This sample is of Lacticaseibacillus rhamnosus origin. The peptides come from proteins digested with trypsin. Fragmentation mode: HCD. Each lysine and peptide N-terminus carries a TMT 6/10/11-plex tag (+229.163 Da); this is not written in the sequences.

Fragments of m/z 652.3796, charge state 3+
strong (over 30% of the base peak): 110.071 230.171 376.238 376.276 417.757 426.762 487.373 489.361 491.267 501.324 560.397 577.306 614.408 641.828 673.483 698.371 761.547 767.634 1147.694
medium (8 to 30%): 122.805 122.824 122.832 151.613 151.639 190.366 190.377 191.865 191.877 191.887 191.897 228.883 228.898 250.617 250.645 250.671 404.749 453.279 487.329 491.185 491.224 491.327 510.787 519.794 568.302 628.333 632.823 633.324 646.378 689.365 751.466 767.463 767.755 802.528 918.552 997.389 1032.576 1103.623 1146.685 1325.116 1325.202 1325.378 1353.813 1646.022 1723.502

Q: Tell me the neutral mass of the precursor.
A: Evaluating 3 × (m/z − 1.00728) gives 1954.117 Da.

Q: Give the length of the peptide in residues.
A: 14 amino acid residues.

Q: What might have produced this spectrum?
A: TAVIHTADDELALK - 99%

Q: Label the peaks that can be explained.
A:
y1: 376.276
y2: 489.361
y3: 560.397
y4: 673.483
y5: 802.528
y7: 1032.576
y8: 1103.623
b3: 501.324
b4: 614.408
b5: 751.466
b5 2+: 376.238
b6 2+: 426.762
b8 2+: 519.794
b9 2+: 577.306
b10 2+: 641.828
b11 2+: 698.371
b6-H2O 2+: 417.757
b7-H2O 2+: 453.279
b8-H2O 2+: 510.787
b9-H2O 2+: 568.302
b10-H2O 2+: 632.823
b11-H2O 2+: 689.365
parent-H2O 3+: 646.378
imm. H: 110.071
tag ion: 230.171
b10-H2O 2+ iso1: 633.324

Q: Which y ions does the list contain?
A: y1, y2, y3, y4, y5, y7 and y8.

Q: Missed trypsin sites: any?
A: None present.

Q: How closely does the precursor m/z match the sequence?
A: The calculated value is m/z 652.3786, and the resulting error is +1.5 ppm.

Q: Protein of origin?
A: Aldehyde-alcohol dehydrogenase (BWR10_03540, A0AAQ2N5M3), residues 379 to 392; it is shared, with other genes numbering 1.